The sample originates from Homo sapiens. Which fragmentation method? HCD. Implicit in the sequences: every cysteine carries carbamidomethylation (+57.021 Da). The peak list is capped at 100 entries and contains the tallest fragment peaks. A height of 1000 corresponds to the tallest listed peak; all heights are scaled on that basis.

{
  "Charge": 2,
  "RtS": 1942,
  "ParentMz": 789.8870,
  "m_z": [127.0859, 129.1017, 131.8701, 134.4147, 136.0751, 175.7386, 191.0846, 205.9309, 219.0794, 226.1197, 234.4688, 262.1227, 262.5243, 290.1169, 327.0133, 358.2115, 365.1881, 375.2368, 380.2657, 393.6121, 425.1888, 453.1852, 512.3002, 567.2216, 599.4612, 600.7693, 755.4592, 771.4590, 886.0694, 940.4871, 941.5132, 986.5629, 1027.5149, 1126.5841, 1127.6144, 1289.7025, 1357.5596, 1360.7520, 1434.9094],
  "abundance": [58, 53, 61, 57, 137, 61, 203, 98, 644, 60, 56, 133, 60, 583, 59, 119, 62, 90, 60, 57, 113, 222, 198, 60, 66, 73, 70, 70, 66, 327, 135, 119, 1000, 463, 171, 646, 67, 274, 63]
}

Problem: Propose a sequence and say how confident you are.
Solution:
- M[+15.9949]AAYVSGELEHVTR, 99%

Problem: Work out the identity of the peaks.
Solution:
ion	m/z
y9	1027.51
b2	219.08
b3	290.12
y10	1126.58
y8	940.49
b4	453.19
a2	191.08
y4	512.30
imm. Y	136.08
a3	262.12
y3-17	358.21
a4	425.19
y3	375.24
b3-64	226.12

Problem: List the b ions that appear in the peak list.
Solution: b2, b3 and b4.

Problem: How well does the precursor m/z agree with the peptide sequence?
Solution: Error in ppm: +5.5 (calculated m/z 789.8827).